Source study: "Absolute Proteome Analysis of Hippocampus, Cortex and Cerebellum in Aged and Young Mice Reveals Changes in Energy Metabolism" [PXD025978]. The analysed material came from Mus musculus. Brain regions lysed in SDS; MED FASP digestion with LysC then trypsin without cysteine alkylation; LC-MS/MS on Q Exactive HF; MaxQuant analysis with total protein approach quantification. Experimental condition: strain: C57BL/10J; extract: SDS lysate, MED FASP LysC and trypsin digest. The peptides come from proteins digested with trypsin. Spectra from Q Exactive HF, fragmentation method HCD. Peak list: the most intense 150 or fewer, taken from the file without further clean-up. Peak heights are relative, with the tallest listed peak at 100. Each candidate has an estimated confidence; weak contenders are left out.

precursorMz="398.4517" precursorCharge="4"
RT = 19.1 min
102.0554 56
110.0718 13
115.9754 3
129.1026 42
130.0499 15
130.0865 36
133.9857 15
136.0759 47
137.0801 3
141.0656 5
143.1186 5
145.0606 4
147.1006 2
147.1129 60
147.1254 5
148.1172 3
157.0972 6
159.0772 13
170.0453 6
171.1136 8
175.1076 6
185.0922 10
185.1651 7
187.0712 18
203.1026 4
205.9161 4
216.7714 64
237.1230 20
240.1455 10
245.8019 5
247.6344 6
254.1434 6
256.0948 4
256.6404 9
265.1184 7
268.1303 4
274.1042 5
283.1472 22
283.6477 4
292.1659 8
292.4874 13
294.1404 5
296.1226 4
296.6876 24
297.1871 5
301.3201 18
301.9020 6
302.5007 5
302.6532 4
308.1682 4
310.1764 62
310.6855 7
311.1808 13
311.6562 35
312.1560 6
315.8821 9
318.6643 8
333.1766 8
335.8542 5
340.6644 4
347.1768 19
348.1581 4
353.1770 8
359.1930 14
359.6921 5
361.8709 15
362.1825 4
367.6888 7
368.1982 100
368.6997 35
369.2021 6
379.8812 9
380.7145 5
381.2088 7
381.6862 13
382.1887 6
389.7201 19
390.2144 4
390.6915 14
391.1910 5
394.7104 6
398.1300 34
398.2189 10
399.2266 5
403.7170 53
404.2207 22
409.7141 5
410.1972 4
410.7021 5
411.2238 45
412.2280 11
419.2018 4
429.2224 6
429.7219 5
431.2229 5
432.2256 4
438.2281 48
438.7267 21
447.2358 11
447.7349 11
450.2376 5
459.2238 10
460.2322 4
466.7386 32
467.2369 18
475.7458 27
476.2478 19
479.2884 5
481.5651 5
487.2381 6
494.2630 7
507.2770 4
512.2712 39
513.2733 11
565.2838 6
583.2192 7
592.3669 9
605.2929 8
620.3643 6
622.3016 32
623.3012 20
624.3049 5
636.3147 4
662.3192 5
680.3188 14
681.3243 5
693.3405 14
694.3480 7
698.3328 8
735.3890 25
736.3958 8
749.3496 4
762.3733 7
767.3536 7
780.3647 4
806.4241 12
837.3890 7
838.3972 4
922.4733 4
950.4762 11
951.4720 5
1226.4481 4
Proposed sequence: LGHRGVDASGETTYK, almost certain, 99%
Modifications: none
Monoisotopic mass: 1589.7798 Da
Precursor mass error: -1.3 ppm
Explained intensity: 61%
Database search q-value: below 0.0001
From protein: Phosphatidylinositol 4-phosphate 5-kinase type-1 gamma (Pip5k1c, O70161)
Protein positions: 58-72
Taxon: Mus musculus
Neutral mass: 1589.778 Da
Annotated peaks:
ion	m/z
imm E	102.0554
imm H	110.0718
y1-18	129.1026
y1-17	130.0865
imm Y	136.0759
imm Y iso1	137.0801
internal-AS-18	141.0656
a2	143.1186
internal-SG	145.0606
y1	147.1129
y1 iso1	148.1172
internal-GV	157.0972
internal-AS	159.0772
b2	171.1136
internal-TT-28	175.1076
internal-TT-18	185.0922
internal-DA	187.0712
internal-TT	203.1026
internal-TY-28	237.1230
b7^3+	245.8019
y4-18^2+	247.6344
internal-DAS-18	256.0948
y4^2+	256.6404
internal-TY	265.1184
internal-DAS	274.1042
y2-18	292.1659
b3	308.1682
y2	310.1764
b6^2+	310.6855
y2 iso1	311.1808
y6-18^2+	340.6644
b7-18^2+	359.1930
b7-18^2+ iso1	359.6921
b7^2+	368.1982
b7^2+ iso1	368.6997
b7^2+ iso2	369.2021
b8-18^2+	394.7104
b8^2+	403.7170
b8^2+ iso1	404.2207
y3	411.2238
y3 iso1	412.2280
b9-18^2+	438.2281
b9-18^2+ iso1	438.7267
b9^2+	447.2358
b9^2+ iso1	447.7349
b10-18^2+	466.7386
b10-18^2+ iso1	467.2369
b10^2+	475.7458
b10^2+ iso1	476.2478
y4-18	494.2630
y4	512.2712
y4 iso1	513.2733
a6	592.3669
b6	620.3643
y6-18	680.3188
y6-18 iso1	681.3243
y6	698.3328
b7	735.3890
b7 iso1	736.3958
y7-18	767.3536
b8	806.4241
b10	950.4762
b10 iso1	951.4720